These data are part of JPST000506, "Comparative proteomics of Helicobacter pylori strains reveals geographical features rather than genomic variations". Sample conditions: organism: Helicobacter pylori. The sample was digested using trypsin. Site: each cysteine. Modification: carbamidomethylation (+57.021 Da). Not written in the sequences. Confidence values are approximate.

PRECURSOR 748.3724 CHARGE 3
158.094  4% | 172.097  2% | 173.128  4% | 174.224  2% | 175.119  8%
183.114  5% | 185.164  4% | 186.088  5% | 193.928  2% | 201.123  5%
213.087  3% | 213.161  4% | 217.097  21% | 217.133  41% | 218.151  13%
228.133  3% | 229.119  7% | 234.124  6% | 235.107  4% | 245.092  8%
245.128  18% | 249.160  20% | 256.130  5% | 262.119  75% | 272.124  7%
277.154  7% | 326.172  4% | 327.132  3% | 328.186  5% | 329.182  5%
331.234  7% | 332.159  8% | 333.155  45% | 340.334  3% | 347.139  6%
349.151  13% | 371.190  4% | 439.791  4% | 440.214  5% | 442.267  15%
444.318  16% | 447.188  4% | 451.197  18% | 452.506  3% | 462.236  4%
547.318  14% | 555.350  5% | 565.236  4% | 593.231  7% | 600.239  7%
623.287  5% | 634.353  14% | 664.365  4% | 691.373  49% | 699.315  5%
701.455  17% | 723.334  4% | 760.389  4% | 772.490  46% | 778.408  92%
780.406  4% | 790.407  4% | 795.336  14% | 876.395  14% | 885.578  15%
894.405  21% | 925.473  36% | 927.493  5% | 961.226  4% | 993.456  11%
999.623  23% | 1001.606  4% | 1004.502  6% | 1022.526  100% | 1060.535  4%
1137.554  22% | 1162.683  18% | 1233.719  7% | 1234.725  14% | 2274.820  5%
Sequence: LYSCVGDVVLDPFSGSGTTLR, secure
Modified residues: only the fixed ones | Monoisotopic mass: 2242.0940 Da | Bonds covered: 12 of 20 | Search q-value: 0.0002 | Residues the ladder does not order: L1-Y2, S3-V5, G6-D7, V9-L10, G17-L20
Peak annotations: {"y1 +R": 175.119, "y5": 547.318, "y6 +S": 634.353, "y7 +G": 691.373, "y8 +S": 778.408, "y9 +F": 925.473, "y10 +P": 1022.526, "y11 +D": 1137.554, "b2 +LY": 277.154, "b5 +SCV": 623.287, "b7 +GD": 795.336, "b8 +V": 894.405, "y1-NH3": 158.094, "y8-H2O": 760.389, "b8-H2O": 876.395, "a2": 249.160, "int(VL-CO)": 185.164, "int(LD-CO)": 201.123, "int(DP)": 213.087, "int(VL)": 213.161, "int(FS-H2O)": 217.097, "int(PF-CO)": 217.133, "int(LD)": 229.119, "int(FS)": 235.107, "int(PF)": 245.128, "int(VGD)": 272.124, "int(LDP)": 326.172, "int(VLD)": 328.186, "int(PFS)": 332.159, "int(SCV)": 347.139, "int(VGDV)": 371.190, "int(DPFS)": 447.188}